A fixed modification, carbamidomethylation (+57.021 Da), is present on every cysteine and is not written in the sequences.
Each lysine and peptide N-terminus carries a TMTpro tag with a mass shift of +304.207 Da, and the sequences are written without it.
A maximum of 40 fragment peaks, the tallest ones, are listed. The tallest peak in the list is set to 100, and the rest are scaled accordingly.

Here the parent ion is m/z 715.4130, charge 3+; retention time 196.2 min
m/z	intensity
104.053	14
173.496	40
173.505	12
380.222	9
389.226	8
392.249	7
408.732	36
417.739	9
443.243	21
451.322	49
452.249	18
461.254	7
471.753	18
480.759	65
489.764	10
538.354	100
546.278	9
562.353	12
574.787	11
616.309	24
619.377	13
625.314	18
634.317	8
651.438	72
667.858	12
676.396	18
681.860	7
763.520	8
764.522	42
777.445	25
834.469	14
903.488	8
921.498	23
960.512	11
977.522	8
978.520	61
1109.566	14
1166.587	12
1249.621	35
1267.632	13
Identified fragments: 451.32 is y1 +K, 538.35 is y2 +S, 651.44 is y3 +I, 764.52 is y4 +L, 392.25 is b1 +S, 562.35 is b3 +LG, 619.38 is b4 +G, 676.40 is b5 +G, 777.45 is b6 +T, 834.47 is b7 +G, 921.50 is b8 +S, 978.52 is b9 +G, 1109.57 is b10 +M, 1166.59 is b11 +G, 1267.63 is b12 +T, 903.49 is b8-H2O, 960.51 is b9-H2O, 1249.62 is b12-H2O, 104.05 is imm(M)
ID: SLGGGTGSGMGTLLISK
Confidence: 0.99
Chemical formula: C80[13C]14H164N20[15N]4O29S; Calculated mass: 2143.2168 Da; Mass error: +0.2 ppm; Backbone bonds with an ion: 15 of 16; Observed mass: 2143.217 Da; Cleavage: one end was not made by the enzyme

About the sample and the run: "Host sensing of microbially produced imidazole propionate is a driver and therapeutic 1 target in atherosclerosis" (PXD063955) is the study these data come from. Sample: Mus musculus. Protease: trypsin. Spectra from Orbitrap Fusion, fragmentation method HCD.